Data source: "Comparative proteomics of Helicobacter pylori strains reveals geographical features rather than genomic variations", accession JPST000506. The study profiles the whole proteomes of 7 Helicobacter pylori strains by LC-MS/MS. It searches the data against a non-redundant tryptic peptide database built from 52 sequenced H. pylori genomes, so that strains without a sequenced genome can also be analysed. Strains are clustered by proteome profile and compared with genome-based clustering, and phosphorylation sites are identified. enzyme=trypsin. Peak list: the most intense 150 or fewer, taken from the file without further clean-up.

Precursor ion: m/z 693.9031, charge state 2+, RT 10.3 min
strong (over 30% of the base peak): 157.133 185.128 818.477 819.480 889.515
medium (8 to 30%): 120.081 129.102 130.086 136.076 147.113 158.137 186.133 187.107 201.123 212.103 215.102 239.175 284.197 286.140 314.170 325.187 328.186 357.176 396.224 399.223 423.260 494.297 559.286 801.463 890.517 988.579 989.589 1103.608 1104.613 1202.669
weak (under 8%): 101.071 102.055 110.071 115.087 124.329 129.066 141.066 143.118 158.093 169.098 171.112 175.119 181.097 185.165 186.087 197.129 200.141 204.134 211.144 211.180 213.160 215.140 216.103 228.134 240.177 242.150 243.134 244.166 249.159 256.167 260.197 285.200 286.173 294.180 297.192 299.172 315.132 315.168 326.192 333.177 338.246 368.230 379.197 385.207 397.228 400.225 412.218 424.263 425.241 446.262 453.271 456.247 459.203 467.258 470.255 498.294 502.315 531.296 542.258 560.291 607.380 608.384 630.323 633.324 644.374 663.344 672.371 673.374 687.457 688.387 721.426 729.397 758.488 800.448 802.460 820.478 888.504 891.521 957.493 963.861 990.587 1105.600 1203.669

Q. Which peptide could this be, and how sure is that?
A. ALVDVAPNLAYLK (99%)

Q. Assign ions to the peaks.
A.
y1-H2O	129.10
y1-NH3	130.09
imm. Y	136.08
int VA-CO	143.12
y1	147.11
a2	157.13
a2 iso1	158.14
int AP	169.10
int VA	171.11
b2	185.13
int LV-CO	185.17
b2 iso1	186.13
int VD-CO	187.11
int NL-CO	200.14
int PN	212.10
int LV	213.16
int VD	215.10
int VD iso1	216.10
int NL	228.13
y2	260.20
b3	284.20
b3 iso1	285.20
int DVA	286.14
int NLA	299.17
int VDV	314.17
int VDV iso1	315.17
int PNL	325.19
int PNL iso1	326.19
int LVD	328.19
int VDVA	385.21
int APNL	396.22
int APNL iso1	397.23
b4	399.22
b4 iso1	400.23
y3	423.26
y3 iso1	424.26
y4	494.30
b5	498.29
int PNLAY	559.29
int PNLAY iso1	560.29
y5	607.38
y5 iso1	608.38
int PNLAYL	672.37
int PNLAYL iso1	673.37
y6	721.43
y7	818.48
y7 iso1	819.48
y7 iso2	820.48
y8	889.52
y8 iso1	890.52
y8 iso2	891.52
y9	988.58
y9 iso1	989.59
y9 iso2	990.59
y10	1103.61
y10 iso1	1104.61
y10 iso2	1105.60
y11	1202.67
y11 iso1	1203.67

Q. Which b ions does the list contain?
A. b2, b3, b4 and b5.

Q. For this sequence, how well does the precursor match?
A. A theoretical m/z of 693.9032 puts the error at -0.1 ppm.

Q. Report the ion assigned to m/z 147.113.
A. The ion at m/z 147.113 is y1, corresponding to the last residue (K), charge 1+.

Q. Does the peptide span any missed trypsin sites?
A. None were missed.